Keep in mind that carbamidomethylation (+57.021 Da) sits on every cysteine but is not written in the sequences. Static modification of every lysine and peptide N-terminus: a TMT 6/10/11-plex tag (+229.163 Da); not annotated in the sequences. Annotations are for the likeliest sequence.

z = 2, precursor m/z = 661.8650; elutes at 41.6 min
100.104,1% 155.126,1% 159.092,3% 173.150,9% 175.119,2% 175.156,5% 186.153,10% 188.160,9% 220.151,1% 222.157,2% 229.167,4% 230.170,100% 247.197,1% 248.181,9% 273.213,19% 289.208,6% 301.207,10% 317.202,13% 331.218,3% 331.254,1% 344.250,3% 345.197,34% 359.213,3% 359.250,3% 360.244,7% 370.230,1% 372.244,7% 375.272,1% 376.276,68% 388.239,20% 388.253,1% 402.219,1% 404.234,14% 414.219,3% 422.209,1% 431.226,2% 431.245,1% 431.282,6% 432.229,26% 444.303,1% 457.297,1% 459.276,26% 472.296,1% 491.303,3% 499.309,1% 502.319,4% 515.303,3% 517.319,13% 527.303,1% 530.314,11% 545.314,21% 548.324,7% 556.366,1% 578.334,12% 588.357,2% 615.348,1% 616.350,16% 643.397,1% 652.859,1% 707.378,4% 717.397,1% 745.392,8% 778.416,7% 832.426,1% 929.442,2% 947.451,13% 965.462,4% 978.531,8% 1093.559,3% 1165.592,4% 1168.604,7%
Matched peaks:
- 230.170: intact tag
- 376.276: y1
- 345.197: b1
- 432.229: b2
- 545.314: b3
- 616.350: b4
- 404.234: a2
- 517.319: a3
- 317.202: a1
- 947.451: b7
- 578.334: y3
- 978.531: y7
- 745.392: b5
- 778.416: y5
- 707.378: y4
- 491.303: y2
- 359.250: y1-NH3
- 414.219: b2-H2O
- 929.442: b7-H2O
- 588.357: a4
- 832.426: b6
- 527.303: b3-H2O
- 652.859: prec-H2O 2+
- 717.397: a5
Likeliest peptide: DSLAESDK
Confidence: confident, 99%
Other contenders: n/a
Elemental formula: C50[13C]8H97N11[15N]2O21
Calculated mass: 1321.7131 Da
Order not fixed by the main ion series: none

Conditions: The material is from Emiliania huxleyi. Proteolysis was carried out with trypsin. Acquisition: HCD on Q Exactive HF.